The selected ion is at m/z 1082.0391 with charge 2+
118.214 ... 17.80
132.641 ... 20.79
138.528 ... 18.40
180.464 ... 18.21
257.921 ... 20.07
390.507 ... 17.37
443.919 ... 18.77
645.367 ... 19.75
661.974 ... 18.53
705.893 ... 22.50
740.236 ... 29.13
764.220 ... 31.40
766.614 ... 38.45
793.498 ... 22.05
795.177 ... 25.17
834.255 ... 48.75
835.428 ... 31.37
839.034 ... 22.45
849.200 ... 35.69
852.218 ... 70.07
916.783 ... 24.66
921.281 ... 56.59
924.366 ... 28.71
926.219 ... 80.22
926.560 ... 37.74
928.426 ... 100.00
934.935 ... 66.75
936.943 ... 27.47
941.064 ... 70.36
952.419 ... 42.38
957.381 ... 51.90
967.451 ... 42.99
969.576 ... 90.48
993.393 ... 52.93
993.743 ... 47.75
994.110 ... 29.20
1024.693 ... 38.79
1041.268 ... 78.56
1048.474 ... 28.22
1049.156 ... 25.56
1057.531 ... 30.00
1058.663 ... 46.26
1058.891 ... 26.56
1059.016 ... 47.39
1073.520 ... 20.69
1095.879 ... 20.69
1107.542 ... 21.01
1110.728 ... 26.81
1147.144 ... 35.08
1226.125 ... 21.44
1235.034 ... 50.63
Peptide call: TPTMKPSPSQNRRSSDTGSK at M+1, possible
Measured neutral mass: 2162.064 Da (M+1 peak)
Assigned peaks: 1107.542 y10

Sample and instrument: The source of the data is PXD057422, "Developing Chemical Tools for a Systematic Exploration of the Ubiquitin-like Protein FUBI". Sample: Homo sapiens. Experimental condition: strain: HEK293T; material: cell lysate pulldown; extract: neutravidin affinity pulldown. The digesting enzyme was trypsin. Instrument of acquisition: Orbitrap Exploris 480. Note that fragments of known charge are reported as if singly charged.